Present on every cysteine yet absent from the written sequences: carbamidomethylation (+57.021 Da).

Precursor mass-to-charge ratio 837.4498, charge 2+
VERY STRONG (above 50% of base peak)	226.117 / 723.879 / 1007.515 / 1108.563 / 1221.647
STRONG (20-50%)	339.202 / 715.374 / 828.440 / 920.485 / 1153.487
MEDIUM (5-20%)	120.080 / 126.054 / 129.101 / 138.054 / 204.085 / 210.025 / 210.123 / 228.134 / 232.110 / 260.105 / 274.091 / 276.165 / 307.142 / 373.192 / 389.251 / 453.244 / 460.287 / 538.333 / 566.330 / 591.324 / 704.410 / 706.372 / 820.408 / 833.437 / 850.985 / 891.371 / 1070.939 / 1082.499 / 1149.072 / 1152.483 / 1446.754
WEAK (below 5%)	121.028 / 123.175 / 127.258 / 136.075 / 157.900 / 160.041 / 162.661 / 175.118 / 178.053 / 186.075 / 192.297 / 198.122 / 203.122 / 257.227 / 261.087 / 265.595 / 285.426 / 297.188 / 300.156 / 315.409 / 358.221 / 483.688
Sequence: [+27.9949]-KAPQLTSSELMAITR 50% / K[+27.9949]APQLTSSELMAITR 25%
Positional isomers that this scan does not fully resolve.
Peaks accounted for under the best match:
175.118  y(1)
276.165  y(2)
389.251  y(3)
460.287  y(4)
591.324  y(5)
704.410  y(6)
920.485  y(8)
1007.515  y(9)
1108.563  y(10)
1221.647  y(11)
1446.754  y(13)
723.879  y(13)++
228.134  b(2)
453.244  b(4)
566.330  b(5)
715.374  y(13)-NH3++
210.123  b(2)-H2O
129.101  a(1)
297.188  a(3)
538.333  a(5)
828.440  precursor-H2O++
198.122  int(PQ-CO)
226.117  int(PQ)
339.202  int(PQL)

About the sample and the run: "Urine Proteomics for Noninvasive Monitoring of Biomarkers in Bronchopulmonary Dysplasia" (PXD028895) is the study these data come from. Sample origin: Homo sapiens. Sample details: material: urine; time: within 72 hours of birth; extract: MStern Blotting tryptic digest. The peptides result from digestion with trypsin. Instrument and fragmentation method: Q Exactive, HCD.